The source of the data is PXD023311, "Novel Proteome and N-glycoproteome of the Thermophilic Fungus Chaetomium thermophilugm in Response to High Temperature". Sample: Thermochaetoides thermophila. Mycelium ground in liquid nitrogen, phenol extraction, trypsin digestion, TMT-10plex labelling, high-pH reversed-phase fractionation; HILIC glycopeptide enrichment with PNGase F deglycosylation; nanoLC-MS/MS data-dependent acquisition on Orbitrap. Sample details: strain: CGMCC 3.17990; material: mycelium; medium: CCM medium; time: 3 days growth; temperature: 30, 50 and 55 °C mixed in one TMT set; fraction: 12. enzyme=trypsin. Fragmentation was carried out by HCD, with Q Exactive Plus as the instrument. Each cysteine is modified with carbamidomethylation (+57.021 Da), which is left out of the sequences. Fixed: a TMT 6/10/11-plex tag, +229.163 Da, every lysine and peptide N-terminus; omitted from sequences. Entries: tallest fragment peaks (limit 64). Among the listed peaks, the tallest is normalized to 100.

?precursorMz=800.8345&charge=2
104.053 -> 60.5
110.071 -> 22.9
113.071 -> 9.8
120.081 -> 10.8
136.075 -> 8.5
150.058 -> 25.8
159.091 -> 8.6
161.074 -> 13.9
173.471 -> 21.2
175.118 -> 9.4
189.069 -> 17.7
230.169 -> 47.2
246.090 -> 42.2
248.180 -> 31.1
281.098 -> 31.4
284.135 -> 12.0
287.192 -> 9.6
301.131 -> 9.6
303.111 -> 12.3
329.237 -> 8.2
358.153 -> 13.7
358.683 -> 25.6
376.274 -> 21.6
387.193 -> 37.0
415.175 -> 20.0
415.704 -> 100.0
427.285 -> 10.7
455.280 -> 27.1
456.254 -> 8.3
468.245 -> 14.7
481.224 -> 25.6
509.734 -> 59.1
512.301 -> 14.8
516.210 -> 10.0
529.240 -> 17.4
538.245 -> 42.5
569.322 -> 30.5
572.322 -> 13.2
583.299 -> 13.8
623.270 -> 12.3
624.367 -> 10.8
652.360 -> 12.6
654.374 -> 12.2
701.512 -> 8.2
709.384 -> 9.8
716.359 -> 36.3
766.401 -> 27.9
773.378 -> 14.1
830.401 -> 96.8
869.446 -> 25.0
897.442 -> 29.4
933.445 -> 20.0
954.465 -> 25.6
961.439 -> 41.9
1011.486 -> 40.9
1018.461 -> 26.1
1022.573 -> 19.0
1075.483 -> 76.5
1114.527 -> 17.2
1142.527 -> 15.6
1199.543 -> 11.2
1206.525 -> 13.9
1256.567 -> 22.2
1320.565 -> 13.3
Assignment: GPAGGM[Oxidation]GGMGGMGGMM
Conf.: 99%
Modified residues: oxidation on M6; Formula: C59[13C]4H106N17[15N]O20S5; Monoisotopic mass: 1599.6539 Da; Cleavages seen: 13 of 15; Observed mass: 1599.654 Da; Residues whose order the peaks leave open: P2-A3
Matched peaks: 830.401 = b8, 1075.483 = b11, 104.053 = immonium M, 230.169 = cleaved tag, 246.090 = internal GGM, 961.439 = b9, 1011.486 = b11-CH4SO, 716.359 = b6, 281.098 = y2, 569.322 = b5, 897.442 = b9-CH4SO, 766.401 = b8-CH4SO, 455.280 = b3, 1018.461 = b10, 150.058 = y1, 954.465 = b10-CH4SO, 1256.567 = b14-CH4SO, 933.445 = a9, 1142.527 = b12-CH4SO, 512.301 = b4, 773.378 = b7, 1206.525 = b12, 1320.565 = b14, 652.360 = b6-CH4SO, 303.111 = internal GGMG, 1199.543 = b13-CH4SO, 427.285 = a3, 709.384 = b7-CH4SO, 287.192 = b1